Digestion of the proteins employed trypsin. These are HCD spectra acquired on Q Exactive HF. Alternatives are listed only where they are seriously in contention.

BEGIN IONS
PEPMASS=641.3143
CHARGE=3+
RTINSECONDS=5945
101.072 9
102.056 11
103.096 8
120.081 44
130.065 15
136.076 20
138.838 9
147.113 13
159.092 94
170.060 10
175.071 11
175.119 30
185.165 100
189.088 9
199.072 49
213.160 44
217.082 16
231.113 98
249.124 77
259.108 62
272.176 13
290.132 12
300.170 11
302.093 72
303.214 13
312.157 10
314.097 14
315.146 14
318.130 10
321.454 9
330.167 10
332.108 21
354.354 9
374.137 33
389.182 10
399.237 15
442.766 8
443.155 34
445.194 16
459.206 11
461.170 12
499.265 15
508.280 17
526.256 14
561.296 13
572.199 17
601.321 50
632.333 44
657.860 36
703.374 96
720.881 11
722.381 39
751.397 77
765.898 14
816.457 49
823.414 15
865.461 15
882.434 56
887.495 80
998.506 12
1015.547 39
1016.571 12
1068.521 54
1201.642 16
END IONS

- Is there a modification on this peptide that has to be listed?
  None.

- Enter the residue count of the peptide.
  16 residues.

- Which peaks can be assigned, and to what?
  m/z 101.07: imm Q
m/z 102.06: a1
m/z 120.08: imm F
m/z 159.09: imm W
m/z 175.12: y1
m/z 189.09: int(SE-CO)
m/z 199.07: int(SE-H2O)
m/z 217.08: int(SE)
m/z 249.12: a2
m/z 259.11: b2-H2O
m/z 272.18: int(LW-CO)
m/z 300.17: int(LW)
m/z 303.21: y2
m/z 312.16: int(SEL-H2O)
m/z 314.10: int(DSE-H2O)
m/z 315.15: int(WQ)
m/z 330.17: int(SEL)
m/z 332.11: int(DSE)
m/z 374.14: b3-H2O
m/z 445.19: int(DSEL)
m/z 461.17: b4-H2O
m/z 499.27: int(LWQA)
m/z 508.28: y9++
m/z 561.30: y4
m/z 601.32: y10++
m/z 632.33: y5
m/z 657.86: y11++
m/z 703.37: y6
m/z 722.38: y12++
m/z 765.90: y13++
m/z 816.46: y7
m/z 823.41: y14++
m/z 887.50: y8
m/z 1015.55: y9
m/z 1201.64: y10

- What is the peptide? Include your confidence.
  EFDSELWQAIAAEEKR - very strong
Probably co-isolated: LVWMGGTFLEK (2+), giving y1 147.11, b2 213.16, b3 399.24, y7 751.40, y8 882.43, y9 1068.52